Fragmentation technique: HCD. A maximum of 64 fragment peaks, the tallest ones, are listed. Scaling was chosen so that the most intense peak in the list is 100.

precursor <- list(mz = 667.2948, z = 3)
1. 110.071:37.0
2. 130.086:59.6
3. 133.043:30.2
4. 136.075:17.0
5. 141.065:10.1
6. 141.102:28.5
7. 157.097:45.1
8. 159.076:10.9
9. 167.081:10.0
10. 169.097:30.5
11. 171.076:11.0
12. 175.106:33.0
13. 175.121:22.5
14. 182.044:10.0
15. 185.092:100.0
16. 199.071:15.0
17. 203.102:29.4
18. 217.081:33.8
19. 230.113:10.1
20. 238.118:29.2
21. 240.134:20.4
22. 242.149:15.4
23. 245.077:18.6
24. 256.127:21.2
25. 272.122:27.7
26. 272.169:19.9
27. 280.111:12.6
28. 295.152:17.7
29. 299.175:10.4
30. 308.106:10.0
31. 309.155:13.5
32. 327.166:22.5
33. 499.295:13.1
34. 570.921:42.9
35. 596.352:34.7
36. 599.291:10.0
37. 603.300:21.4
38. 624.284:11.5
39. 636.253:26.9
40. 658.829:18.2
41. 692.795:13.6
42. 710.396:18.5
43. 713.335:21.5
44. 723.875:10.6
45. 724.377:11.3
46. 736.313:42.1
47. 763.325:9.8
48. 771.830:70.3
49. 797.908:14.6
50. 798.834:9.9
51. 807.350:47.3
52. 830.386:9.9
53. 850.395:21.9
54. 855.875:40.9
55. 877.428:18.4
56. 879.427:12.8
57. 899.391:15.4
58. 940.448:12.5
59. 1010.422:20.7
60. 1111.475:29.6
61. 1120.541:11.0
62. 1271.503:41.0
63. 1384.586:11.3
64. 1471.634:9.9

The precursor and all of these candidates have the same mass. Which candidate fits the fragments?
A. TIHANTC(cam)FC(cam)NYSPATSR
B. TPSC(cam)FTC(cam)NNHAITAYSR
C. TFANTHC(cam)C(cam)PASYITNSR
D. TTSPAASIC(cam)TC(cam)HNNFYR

D fits best. b and y ion matches: 1 for A, 2 for B, 1 for C and 16 for D.

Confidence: near certain
Peak assignments: 175.121 [y1], 599.291 [y4], 713.335 [y5], 850.395 [y6], 1010.422 [y7], 1111.475 [y8], 1271.503 [y9], 636.253 [y9++], 1384.586 [y10], 692.795 [y10++], 736.313 [y11++], 771.830 [y12++], 807.350 [y13++], 855.875 [y14++], 570.921 [y14+++], 899.391 [y15++], 203.102 [b2], 763.325 [y12-NH3++], 798.834 [y13-NH3++], 185.092 [b2-H2O], 272.122 [b3-H2O], 175.106 [a2], 141.065 [internal-AS-H2O], 141.102 [internal-PA-CO], 159.076 [internal-AS], 169.097 [internal-PA], 230.113 [internal-AAS], 238.118 [internal-SPA-H2O], 240.134 [internal-PAA], 256.127 [internal-SPA], 327.166 [internal-SPAA], 110.071 [immonium H], 133.043 [immonium C(cam)], 136.075 [immonium Y]